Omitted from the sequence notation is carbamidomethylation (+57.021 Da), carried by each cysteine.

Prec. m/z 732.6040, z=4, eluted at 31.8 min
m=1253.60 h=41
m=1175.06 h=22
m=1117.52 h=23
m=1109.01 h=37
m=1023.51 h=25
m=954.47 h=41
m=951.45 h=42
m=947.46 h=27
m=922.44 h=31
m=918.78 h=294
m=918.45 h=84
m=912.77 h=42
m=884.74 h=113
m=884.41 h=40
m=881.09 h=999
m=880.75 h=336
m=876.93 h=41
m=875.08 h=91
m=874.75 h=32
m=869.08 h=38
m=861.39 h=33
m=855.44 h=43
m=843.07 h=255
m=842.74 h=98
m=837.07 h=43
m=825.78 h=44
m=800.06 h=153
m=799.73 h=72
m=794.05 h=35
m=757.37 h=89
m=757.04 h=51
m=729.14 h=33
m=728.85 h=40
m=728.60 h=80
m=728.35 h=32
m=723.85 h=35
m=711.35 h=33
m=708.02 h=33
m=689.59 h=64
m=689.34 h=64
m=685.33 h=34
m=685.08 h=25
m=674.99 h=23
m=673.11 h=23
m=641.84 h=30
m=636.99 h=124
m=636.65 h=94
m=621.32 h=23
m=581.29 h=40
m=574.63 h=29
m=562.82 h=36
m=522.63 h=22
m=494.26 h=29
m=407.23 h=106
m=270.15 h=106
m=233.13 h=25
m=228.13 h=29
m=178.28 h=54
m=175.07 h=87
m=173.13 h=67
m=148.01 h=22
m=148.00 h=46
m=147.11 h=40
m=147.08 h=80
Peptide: SSINEQFVDTRQSREMLSTHSSPYK 0.99
Molecular formula: C123H195N37O44S; Bond coverage: 13 of 24; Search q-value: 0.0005; From protein: FERM domain-containing protein 4B (FRMD4B, Q9Y2L6); Position in protein: 627-651; Protein's organism: Homo sapiens; Observed mass: 2926.387 Da
Peak identities:
- 147.08: a2
- 147.11: y1
- 175.07: b2
- 270.15: b3-18
- 407.23: y3
- 494.26: y4
- 581.29: y5
- 636.65: y16^3
- 636.99: y16^3 13C
- 674.99: y17^3
- 708.02: y18^3
- 728.35: precursor-17^4
- 728.60: precursor-17^4 13C
- 728.85: precursor-17^4 13C2
- 757.04: y19^3
- 757.37: y19^3 13C
- 799.73: y20^3
- 800.06: y20^3 13C
- 842.74: y21^3
- 843.07: y21^3 13C
- 880.75: y22^3
- 881.09: y22^3 13C
- 918.45: y23^3
- 947.46: y24^3
- 954.47: y16^2

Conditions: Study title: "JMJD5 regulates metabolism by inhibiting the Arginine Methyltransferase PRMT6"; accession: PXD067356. The study's record names Homo sapiens and Mus musculus. PAC digest on HILIC beads (KingFisher) with trypsin; nanoLC on 25 cm Aurora C18 column, 70 min gradient; Orbitrap Fusion Lumos, DIA mode (45 windows). Experimental condition: genotype: JMJD5 wild type. Digestion enzyme: trypsin. The spectra come from Orbitrap Fusion Lumos, and fragmentation was by HCD.